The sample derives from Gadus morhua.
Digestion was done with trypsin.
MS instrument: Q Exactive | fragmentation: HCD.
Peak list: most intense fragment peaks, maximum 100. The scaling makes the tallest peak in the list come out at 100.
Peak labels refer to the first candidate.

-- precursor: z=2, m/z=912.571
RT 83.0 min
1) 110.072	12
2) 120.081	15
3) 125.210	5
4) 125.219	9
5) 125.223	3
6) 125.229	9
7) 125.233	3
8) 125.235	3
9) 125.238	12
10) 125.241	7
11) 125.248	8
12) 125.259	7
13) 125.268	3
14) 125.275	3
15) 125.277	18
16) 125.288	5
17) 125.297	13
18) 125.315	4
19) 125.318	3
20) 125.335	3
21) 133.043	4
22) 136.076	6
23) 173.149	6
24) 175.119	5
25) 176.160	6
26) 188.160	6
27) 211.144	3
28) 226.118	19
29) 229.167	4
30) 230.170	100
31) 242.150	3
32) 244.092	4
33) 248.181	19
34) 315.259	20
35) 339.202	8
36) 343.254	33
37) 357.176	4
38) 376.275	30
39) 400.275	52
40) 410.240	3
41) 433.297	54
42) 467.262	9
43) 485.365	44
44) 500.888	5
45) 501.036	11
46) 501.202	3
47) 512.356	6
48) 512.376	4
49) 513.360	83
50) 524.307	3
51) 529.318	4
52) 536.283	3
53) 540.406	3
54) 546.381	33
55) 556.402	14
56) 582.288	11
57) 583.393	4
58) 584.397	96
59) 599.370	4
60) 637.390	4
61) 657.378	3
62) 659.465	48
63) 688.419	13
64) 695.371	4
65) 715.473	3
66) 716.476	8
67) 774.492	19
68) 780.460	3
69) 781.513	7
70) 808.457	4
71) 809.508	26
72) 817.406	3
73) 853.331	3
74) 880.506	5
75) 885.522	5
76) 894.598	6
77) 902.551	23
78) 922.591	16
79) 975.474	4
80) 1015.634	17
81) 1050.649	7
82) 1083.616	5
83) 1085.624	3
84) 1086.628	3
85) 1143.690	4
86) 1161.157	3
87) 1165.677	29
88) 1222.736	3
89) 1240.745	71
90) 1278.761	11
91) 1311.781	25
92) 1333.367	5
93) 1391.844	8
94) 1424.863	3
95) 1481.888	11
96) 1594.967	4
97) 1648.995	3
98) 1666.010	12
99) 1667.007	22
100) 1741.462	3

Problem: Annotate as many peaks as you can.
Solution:
m/z 226.118: PQ internal
m/z 230.170: intact tag
m/z 242.150: QI internal
m/z 244.092: QD internal
m/z 315.259: a1
m/z 339.202: PQI internal
m/z 343.254: b1
m/z 357.176: IQD internal
m/z 376.275: y1
m/z 400.275: b2
m/z 410.240: IAPQ internal
m/z 433.297: y2
m/z 467.262: PQIQ internal
m/z 485.365: a3
m/z 513.360: b3
m/z 546.381: y3
m/z 556.402: a4
m/z 582.288: PQIQD internal
m/z 584.397: b4
m/z 659.465: y4
m/z 695.371: PQIQDL internal
m/z 774.492: y5
m/z 781.513: a6
m/z 809.508: b6
m/z 885.522: y6-NH3
m/z 894.598: a7
m/z 902.551: y6
m/z 922.591: b7
m/z 1015.634: y7
m/z 1050.649: b8
m/z 1143.690: y8
m/z 1165.677: b9
m/z 1222.736: y9-H2O
m/z 1240.745: y9
m/z 1278.761: b10
m/z 1311.781: y10
m/z 1391.844: b11
m/z 1424.863: y11
m/z 1481.888: y12

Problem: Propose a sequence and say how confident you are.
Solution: [TMT6plex]-LGIAPQIQDLLGK[TMT6plex], almost certain, 99%

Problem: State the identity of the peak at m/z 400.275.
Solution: That peak, m/z 400.275, is b2: the first 2 residues (LG), charge 1+.

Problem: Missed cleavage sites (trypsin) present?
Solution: No site was missed.

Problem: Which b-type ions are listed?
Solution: b1, b2, b3, b4, b6, b7, b8, b9, b10 and b11.

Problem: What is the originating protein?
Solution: IQ motif containing GTPase activating protein 2 (IQGAP2, A0A8C5AXI6), residues 170 to 182.